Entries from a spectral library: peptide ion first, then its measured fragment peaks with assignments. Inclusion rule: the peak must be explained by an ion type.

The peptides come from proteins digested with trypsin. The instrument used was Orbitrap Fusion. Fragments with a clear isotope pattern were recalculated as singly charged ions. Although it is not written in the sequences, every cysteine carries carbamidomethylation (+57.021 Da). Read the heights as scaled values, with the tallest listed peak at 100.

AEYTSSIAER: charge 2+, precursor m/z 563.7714
102.0553 20% (Imm-E), 112.0869 3% (Imm-R-NH3), 136.0757 100% (Imm-Y),
158.0925 4% (y1-NH3), 173.0922 59% (a2), 175.1192 38% (y1),
201.0868 52% (b2), 237.1231 15% (YT-CO internal), 247.1054 5% (YT-H2O internal),
265.1185 15% (YT internal), 287.1331 3% (y2-NH3), 304.1608 3% (y2),
358.1737 3% (y3-NH3), 364.1469 3% (b3), 375.1997 11% (y3),
488.2809 7% (y4), 555.2518 3% (prec-NH3(2+)), 575.3157 23% (y5),
662.3477 60% (y6), 745.3745 3% (y7-H2O), 763.3939 61% (y7),
926.4579 56% (y8)
Assignment confidence: 99%